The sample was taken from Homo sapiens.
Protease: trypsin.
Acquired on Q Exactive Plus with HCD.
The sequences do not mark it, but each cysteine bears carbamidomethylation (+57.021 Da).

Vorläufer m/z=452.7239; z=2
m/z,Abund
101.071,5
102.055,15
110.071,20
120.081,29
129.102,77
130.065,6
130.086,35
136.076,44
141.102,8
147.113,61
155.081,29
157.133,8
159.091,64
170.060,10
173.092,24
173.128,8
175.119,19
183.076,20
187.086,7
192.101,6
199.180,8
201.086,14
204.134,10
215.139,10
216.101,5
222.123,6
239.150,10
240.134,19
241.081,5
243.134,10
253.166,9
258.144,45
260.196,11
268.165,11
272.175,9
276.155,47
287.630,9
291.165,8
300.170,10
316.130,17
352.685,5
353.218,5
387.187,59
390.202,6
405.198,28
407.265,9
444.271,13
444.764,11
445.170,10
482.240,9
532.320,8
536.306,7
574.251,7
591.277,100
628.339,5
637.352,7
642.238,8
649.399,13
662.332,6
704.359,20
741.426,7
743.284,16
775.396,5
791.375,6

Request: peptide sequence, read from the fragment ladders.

Precursor at m/z 452.7239 and 2+, hence neutral mass 903.433 Da.

The y series is read from the C-terminus and starts from water plus a proton (19.018):
y1 147.113: +128.095 = K
y2 276.155: +129.042 = E
y3 405.198: +129.043 = E
y4 591.277: +186.079 = W
y5 704.359: +113.082 = L/I
y6 775.396: +71.037 = A
Remaining mass between the last y ion and MH+: 129.04 = E

The assignment is EAIWEEK, and calculation gives its mass as 903.434 Da. Telling L from I takes more than these masses.

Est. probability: 99%
Matched peaks:
- 591.277: y4+
- 129.102: y1-H2O+
- 159.091: imm W
- 147.113: y1+
- 387.187: y3-H2O+
- 276.155: y2+
- 258.144: y2-H2O+
- 130.086: y1-NH3+
- 405.198: y3+
- 173.092: a2+
- 183.076: b2-H2O+
- 704.359: y5+
- 316.130: int(WE)
- 102.055: a1+
- 201.086: b2+
- 445.170: int(WEE)
- 300.170: int(IW)
- 482.240: b4-H2O+
- 287.630: y4-NH3++
- 272.175: int(IW-CO)
- 574.251: y4-NH3+
- 352.685: y5++
- 775.396: y6+